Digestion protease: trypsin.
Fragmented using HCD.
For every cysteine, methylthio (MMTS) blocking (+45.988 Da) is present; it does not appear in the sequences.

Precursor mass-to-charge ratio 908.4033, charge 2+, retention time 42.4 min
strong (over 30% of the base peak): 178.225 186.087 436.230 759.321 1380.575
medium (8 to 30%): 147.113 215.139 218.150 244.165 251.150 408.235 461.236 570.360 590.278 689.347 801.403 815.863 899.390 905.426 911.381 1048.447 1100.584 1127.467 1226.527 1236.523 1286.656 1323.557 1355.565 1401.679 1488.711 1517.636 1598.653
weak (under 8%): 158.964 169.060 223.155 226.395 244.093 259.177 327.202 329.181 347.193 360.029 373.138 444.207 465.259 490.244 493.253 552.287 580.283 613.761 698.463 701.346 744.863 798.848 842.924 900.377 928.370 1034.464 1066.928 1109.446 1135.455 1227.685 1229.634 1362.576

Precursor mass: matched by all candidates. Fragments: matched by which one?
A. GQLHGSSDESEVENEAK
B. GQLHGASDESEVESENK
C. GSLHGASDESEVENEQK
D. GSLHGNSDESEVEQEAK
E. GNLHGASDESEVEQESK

(A)
Match counts for b and y ions: 23 for A, 9 for B, 1 for C, 4 for D and 1 for E.

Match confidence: very high
Identified fragments:
147.113: y1
169.060: b2-NH3
186.087: b2
218.150: y2
223.155: LH-CO internal
244.093: EN internal
251.150: LH internal
329.181: y3-H2O
347.193: y3
373.138: ENE internal
408.235: a4
436.230: b4
444.207: y4-NH3
461.236: y4
465.259: a5
493.253: b5
552.287: a6
580.283: b6
590.278: y5
689.347: y6
759.321: y14^2+
815.863: y15^2+
899.390: p-H2O^2+
905.426: y8
911.381: b9
1034.464: y9
1109.446: b11-H2O
1127.467: b11
1226.527: b12
1236.523: y11
1323.557: y12
1355.565: b13
1362.576: y13-H2O
1380.575: y13
1517.636: y14
1598.653: b15